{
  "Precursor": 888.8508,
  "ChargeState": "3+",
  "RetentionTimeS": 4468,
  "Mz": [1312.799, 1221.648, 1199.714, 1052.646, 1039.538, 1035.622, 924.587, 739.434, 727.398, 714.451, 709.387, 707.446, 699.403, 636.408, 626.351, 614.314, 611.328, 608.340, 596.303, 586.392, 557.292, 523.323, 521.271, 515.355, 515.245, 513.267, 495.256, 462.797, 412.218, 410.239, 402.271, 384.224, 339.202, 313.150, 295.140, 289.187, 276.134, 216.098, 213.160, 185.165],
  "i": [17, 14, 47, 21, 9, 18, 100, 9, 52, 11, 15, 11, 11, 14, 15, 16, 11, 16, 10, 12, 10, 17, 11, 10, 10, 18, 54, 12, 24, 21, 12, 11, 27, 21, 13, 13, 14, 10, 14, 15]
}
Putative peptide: VLSQEGIPTNVTLIFQPLQALLAAK
ID confidence: confident
Runners-up: none
Elemental formula: C123H206N30O35 | Monoisotopic mass: 2663.5262 Da | Precursor mass error: +1.6 ppm | Share of listed intensity explained: 83% | Bond coverage: 14 of 24 | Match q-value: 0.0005 | Stretches of unproven order: V1-L2, S3-E5, P8-N10, V11-L13, P17-L18, A23-K25
Peak labels:
ion	m/z
y3+	289.187
y4+	402.271
y5+	515.355
y6+	586.392
y7+	714.451
y9+	924.587
y9++	462.797
y10+	1052.646
y11+	1199.714
y12+	1312.799
b2+	213.160
b5+	557.292
b6+	614.314
b7+	727.398
b10+	1039.538
y10-NH3+	1035.622
b4-H2O+	410.239
b6-H2O+	596.303
b7-H2O+	709.387
b12-H2O+	1221.648
a2+	185.165
a7+	699.403
int SQ	216.098
int FQ	276.134
int PTN-H2O	295.140
int PTN	313.150
int QPL	339.202
int PTNV	412.218
int PTNVT	513.267
int PLQAL	523.323
int PTNVTL	626.351
int PLQALL	636.408

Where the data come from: Sample conditions: organism: SEM1b microbial consortium (Ruminiclostridium thermocellum, Coprothermobacter proteolyticus, Methanothermobacter thermautotrophicus and others); material: cells from culture; medium: spruce cellulose medium; time: 13 h. Proteolysis: trypsin. Instrument: Q Exactive; fragmentation: HCD.